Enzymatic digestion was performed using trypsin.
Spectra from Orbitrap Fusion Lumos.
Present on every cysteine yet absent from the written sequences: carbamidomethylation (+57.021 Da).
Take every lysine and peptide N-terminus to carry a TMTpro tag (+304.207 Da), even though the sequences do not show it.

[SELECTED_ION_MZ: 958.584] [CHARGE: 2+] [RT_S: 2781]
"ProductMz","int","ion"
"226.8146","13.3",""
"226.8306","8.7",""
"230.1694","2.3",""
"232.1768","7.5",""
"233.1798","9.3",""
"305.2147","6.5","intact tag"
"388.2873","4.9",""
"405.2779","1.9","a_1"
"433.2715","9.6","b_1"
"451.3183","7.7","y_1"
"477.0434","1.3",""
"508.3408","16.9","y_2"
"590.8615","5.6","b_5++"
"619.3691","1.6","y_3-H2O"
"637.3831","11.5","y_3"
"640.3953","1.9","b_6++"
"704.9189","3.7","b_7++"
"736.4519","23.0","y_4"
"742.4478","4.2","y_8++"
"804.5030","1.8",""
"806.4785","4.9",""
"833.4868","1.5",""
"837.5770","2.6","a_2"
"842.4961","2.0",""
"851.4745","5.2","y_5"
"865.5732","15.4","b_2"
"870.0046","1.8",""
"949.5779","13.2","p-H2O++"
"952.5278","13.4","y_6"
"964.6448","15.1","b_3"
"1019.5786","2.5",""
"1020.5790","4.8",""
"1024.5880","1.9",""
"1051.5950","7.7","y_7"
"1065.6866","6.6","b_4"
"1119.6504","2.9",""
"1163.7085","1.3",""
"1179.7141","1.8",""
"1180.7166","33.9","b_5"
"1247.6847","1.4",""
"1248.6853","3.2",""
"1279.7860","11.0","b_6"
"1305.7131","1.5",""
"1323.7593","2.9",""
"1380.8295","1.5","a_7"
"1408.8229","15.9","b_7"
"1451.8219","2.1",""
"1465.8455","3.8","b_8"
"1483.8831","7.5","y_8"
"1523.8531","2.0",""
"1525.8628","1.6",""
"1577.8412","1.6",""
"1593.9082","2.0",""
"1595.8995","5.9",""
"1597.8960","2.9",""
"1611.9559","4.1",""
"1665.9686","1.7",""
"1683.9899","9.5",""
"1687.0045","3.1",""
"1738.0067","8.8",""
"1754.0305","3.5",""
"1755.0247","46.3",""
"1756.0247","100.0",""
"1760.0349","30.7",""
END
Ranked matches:
  QKVTDVEGK: almost certain, 99%
Calculated mass: 1915.1560 Da
Measured neutral mass: 1915.153 Da